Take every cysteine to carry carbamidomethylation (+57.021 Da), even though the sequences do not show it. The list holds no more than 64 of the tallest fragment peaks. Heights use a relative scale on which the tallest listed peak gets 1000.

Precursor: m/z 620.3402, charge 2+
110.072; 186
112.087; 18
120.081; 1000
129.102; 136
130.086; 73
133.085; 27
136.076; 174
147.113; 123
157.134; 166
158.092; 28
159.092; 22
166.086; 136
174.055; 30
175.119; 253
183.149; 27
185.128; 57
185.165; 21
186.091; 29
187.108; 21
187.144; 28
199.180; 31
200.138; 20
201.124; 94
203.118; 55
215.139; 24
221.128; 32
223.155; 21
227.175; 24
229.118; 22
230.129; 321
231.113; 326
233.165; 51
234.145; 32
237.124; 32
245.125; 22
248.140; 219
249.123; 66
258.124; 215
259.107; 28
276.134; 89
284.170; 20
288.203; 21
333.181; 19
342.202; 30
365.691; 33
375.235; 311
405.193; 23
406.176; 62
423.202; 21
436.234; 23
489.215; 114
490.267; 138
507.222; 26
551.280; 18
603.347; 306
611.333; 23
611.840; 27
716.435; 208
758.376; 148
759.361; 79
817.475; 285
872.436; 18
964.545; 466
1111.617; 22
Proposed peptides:
1) QFFTLLDLSR | 0.99
Modified residues: none
Chemical formula: C58H90N14O16
Explained intensity: 66%
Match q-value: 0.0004
Measured neutral mass: 1238.666 Da
Residues the ladder does not order: L8-S9
Fragment assignments:
  112.087 immonium R-NH3
  120.081 immonium F
  158.092 y(1)-NH3
  175.119 y(1)
  187.144 int. TL-CO
  199.180 int. LL-CO
  201.124 int. LS
  215.139 int. TL
  221.128 int. FT-CO
  227.175 int. LL
  229.118 int. LD
  231.113 int. FT-H2O
  245.125 y(2)-NH3
  248.140 a(2)
  249.123 int. FT
  258.124 b(2)-H2O
  259.107 b(2)-NH3
  276.134 b(2)
  342.202 int. LLD
  375.235 y(3)
  405.193 b(3)-H2O
  406.176 b(3)-NH3
  423.202 b(3)
  490.267 y(4)
  507.222 b(4)-NH3
  603.347 y(5)
  611.333 precursor-H2O++
  611.840 precursor-H2O++ 13C
  716.435 y(6)
  817.475 y(7)
  964.545 y(8)
  1111.617 y(9)

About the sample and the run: Species listed for the study: Spodoptera frugiperda and Trichoplusia ni. Sample details: strain: Sf21; material: cells; extract: tryptic peptides, high pH reversed-phase prefractionated; method: MaxQuant Andromeda peak list, HCD FTMS. The digest was prepared with trypsin. Charge deconvolution was applied to those fragments whose charge was readable.